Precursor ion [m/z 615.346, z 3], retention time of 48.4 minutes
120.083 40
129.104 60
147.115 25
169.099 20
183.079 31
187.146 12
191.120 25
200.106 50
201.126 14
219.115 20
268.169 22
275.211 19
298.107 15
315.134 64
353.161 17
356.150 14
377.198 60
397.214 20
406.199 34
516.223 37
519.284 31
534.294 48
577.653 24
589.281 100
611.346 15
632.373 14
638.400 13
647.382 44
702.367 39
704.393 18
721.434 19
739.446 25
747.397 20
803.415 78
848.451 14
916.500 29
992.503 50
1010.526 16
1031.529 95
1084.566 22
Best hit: KLPAVETLGSTDIIGSDK
Estimated probability: 99%
Could also be: -
Mods: none; Theoretical neutral mass: 1842.9939 Da; Measured neutral mass: 1843.016 Da; Order taken from the database: K1-E6, G9-S10, G15-D17
Labelled peaks: y1-18 129.104, y1 147.115, y4 406.199, y5 519.284, y6 632.373, b6 638.400, b7-18 721.434, b7 739.446, y7 747.397, y8 848.451, y10 992.503

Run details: Experimental condition: material: bacterial cells; medium: meat simulation medium; time: exponential growth phase. The proteins had been digested by trypsin. Acquisition details: instrument Q Exactive HF-X, fragmentation HCD.